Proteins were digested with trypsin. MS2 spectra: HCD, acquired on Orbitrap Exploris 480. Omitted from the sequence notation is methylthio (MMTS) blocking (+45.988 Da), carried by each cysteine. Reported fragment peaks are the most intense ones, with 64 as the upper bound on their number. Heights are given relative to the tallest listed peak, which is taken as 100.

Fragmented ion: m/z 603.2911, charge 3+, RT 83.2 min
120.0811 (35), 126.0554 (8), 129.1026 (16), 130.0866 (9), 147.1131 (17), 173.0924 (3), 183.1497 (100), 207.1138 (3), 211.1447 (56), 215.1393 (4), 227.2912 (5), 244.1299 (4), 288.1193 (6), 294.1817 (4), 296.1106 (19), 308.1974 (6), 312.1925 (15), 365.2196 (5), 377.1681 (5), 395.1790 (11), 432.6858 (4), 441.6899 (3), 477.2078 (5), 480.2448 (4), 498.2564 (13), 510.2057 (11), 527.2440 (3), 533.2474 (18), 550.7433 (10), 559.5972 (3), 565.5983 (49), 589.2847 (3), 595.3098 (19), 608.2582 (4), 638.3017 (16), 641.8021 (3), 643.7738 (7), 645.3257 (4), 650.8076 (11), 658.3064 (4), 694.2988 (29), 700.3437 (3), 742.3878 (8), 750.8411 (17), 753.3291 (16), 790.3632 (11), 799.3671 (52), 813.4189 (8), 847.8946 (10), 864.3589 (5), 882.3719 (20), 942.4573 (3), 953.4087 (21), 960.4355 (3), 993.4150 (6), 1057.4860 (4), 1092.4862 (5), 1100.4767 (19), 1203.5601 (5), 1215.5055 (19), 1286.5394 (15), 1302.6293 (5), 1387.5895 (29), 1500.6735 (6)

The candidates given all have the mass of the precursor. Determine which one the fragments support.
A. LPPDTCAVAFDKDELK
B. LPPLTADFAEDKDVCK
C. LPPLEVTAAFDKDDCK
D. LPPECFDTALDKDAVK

(B)
The matched b and y ions number 7 for A, 25 for B, 10 for C and 7 for D.

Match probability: 99%
Marked peaks: 183.1497 [a2]; 211.1447 [b2]; 799.3671 [y14++]; 565.5983 [y15+++]; 120.0811 [F immonium]; 1387.5895 [y12]; 694.2988 [y12++]; 953.4087 [y8]; 882.3719 [y7]; 1215.5055 [y10]; 296.1106 [y2]; 595.3098 [int. PPLTAD]; 1100.4767 [y9]; 533.2474 [y14+++]; 147.1131 [y1]; 750.8411 [y13++]; 129.1026 [y1-H2O]; 638.3017 [y5]; 753.3291 [y6]; 1286.5394 [y11]; 312.1925 [int. PLT]; 498.2564 [int. PLTAD]; 510.2057 [y4]; 790.3632 [y14-H2O++]; 395.1790 [y3]; 847.8946 [y15++]; 550.7433 [y9++]; 130.0866 [y1-NH3]; 643.7738 [y11++]; 1500.6735 [y13]; 288.1193 [int. TAD]; 308.1974 [b3]; 864.3589 [y7-H2O]; 477.2078 [y8++]; 377.1681 [y6++]; 215.1393 [int. LT]; 294.1817 [int. PLT-H2O]; 244.1299 [int. DK]; 432.6858 [y7-H2O++]; 645.3257 [int. PLTADF]; 608.2582 [y10++]; 441.6899 [y7++]; 173.0924 [int. TA]